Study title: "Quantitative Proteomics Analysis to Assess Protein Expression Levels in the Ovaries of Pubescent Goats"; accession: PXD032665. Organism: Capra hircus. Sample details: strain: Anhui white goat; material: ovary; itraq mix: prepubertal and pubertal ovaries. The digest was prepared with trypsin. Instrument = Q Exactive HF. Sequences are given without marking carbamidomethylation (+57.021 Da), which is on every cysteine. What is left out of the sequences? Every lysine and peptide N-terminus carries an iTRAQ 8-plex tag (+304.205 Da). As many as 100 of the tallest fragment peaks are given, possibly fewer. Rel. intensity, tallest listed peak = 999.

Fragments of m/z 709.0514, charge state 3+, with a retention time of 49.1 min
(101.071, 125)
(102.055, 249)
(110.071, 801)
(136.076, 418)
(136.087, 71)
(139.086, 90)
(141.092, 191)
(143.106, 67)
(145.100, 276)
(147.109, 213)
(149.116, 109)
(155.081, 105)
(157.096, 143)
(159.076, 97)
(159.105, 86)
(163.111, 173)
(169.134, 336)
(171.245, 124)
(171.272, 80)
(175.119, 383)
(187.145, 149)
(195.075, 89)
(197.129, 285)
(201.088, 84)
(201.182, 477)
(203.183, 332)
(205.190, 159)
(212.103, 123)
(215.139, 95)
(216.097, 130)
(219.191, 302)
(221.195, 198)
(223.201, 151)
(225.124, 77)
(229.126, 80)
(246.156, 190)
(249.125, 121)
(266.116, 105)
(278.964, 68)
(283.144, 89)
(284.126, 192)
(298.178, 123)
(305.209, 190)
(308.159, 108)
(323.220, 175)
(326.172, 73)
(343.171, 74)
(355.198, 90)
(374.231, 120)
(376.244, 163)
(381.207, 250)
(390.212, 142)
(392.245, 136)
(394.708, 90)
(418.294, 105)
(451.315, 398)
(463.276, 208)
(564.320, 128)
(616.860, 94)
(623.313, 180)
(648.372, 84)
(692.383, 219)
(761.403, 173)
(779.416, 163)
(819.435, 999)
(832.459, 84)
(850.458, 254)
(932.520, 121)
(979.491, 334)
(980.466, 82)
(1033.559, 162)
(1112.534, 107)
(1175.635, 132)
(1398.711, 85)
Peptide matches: {"SATQSAEITIPVTFQ(+0.98)AR": "98%"}
Mods: deamidation on Q15 | Molecular formula: C86[13C]7H153N24[15N]O31 | Theoretical neutral mass: 2124.1370 Da | Explained intensity: 33% | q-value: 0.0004 | Measured neutral mass: 2124.132 Da
Fragment ions: 175.12 y1 | 246.16 y2 | 623.31 y5 | 819.44 y7 | 932.52 y8 | 1033.56 y9 | 392.25 b1 | 463.28 b2 | 564.32 b3 | 692.38 b4 | 779.42 b5 | 850.46 b6 | 979.49 b7 | 229.13 y2-17 | 761.40 b5-18 | 832.46 b6-18 | 1175.64 b9-18 | 298.18 int(PVT) | 101.07 imm. Q | 102.06 imm. E